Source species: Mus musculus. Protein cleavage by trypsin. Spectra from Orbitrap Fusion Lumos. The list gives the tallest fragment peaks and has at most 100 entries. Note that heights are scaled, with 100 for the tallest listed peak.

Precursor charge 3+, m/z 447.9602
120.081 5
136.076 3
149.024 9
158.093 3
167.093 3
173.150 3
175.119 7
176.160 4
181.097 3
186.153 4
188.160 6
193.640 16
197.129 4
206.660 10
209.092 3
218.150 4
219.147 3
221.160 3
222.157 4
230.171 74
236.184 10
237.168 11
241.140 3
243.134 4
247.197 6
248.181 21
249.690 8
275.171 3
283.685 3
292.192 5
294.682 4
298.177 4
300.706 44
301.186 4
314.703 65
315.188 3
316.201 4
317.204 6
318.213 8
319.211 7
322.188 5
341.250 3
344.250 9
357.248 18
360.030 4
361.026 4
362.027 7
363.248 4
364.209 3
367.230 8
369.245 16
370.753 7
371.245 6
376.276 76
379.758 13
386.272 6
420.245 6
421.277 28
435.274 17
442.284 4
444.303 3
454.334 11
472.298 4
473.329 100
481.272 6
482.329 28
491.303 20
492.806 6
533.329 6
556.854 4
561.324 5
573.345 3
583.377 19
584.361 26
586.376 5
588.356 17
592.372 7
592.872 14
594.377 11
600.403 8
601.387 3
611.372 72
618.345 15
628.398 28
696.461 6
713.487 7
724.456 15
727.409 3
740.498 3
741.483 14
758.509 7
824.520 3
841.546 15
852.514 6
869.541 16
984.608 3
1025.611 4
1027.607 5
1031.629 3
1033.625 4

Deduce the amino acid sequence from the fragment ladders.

The neutral mass of the precursor (m/z 447.9602, 3+) is 1340.859 Da.

The y ladder begins at 19.018 (water plus a proton) and is read from the C-terminus:
y1 376.276: +357.258 = K(+229.16)
y2 473.329: +97.053 = P
y3 601.387: +128.058 = Q
Delta mass, final y ion to intact peptide (MH+): 740.48 = residues not identified by this step

b series, read from the N-terminus, beginning at a proton (1.007):
b1 386.272: +385.265 = R with the terminal +229.16
b3 628.398: +242.126 = perhaps E + L/I (order unknown)
b4 741.483: +113.085 = L/I
b5 869.541: +128.058 = Q
From: last b ion; to: whole peptide (MH+ - H2O); difference: 454.31 = perhaps K(+229.16) + P (order unknown)

Sequence with mass gaps: [+229.1629]-R[242.126]LQPK[+229.1629]. L is written for L/I.

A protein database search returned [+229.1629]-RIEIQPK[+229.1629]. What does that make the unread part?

242.126: IE, 242.127 by calculation
The peptide's calculated mass is 1340.855 Da.

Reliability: high
Annotated peaks:
- y2, 473.329
- y1, 376.276
- cleaved tag, 230.171
- b3-NH3, 611.372
- b3++, 314.703
- b3, 628.398
- b2-NH3, 482.329
- y3-NH3, 584.361
- y3-H2O, 583.377
- b5++, 435.274
- b5, 869.541
- b1++, 193.640
- a5, 841.546
- b4-NH3, 724.456
- b4, 741.483
- y2++, 237.168
- a3, 600.403
- a4, 713.487
- b5-NH3, 852.514
- b1, 386.272
- b4++, 371.245
- y4-H2O, 696.461
- int IE, 243.134
- parent-NH3+++, 442.284
- y3, 601.387